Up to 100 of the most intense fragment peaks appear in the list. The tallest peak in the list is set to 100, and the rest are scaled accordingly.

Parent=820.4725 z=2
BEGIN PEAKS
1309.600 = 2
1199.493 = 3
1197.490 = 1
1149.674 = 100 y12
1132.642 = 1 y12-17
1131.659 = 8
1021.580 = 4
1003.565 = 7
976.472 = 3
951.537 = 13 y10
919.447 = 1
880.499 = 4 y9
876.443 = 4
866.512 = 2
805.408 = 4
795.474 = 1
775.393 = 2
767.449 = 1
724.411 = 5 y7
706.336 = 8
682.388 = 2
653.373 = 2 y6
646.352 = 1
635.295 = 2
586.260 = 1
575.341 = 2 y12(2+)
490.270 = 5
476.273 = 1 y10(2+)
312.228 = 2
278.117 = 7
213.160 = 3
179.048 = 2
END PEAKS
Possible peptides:
  AYQKVVAGVANALAHK [moderate]

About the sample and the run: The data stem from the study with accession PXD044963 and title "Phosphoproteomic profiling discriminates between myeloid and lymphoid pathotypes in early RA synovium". Organism: Homo sapiens. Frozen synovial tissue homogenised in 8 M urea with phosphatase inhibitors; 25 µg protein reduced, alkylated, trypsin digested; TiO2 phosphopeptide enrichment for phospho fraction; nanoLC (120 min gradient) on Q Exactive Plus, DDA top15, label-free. Proteolysis: trypsin.